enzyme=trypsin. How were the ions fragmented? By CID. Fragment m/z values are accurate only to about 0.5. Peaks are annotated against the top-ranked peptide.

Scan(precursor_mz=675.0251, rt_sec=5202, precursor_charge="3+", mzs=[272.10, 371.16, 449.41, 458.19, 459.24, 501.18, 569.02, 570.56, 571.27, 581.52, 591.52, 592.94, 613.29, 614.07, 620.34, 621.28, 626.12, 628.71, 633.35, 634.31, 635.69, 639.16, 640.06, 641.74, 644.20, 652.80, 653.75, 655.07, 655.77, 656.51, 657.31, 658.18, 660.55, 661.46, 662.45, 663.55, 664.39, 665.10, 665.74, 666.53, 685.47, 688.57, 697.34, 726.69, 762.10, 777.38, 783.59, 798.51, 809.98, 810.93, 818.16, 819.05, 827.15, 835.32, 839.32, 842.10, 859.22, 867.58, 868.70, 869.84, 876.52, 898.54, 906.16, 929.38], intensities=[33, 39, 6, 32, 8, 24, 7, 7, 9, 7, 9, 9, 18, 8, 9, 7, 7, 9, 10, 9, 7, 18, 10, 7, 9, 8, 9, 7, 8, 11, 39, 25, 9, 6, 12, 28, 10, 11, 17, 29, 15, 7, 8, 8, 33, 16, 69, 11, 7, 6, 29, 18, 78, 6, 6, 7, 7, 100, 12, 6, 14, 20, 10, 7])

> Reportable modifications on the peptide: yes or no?
No reportable modification.

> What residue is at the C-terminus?
It is arginine (R).

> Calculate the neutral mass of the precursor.
2022.053 Da, the result of (m/z minus 1.00728) times 3.

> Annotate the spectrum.
272.10 → y2+
371.16 → y3+
458.19 → y4+
571.27 → y5+
685.47 → y6+
798.51 → y7+
449.41 → y8++
762.10 → y13++
501.18 → b5+
697.34 → b7+
613.29 → b11++
783.59 → b14++
827.15 → b15++
876.52 → b16++
809.98 → y14-H2O++
867.58 → b16-H2O++
459.24 → y4+ 13C

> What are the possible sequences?
ASDLNPVWNEVLNLSVPR (confidence 99%)

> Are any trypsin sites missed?
No site was missed.

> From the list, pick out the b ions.
b5, b7, b11, b14, b15 and b16.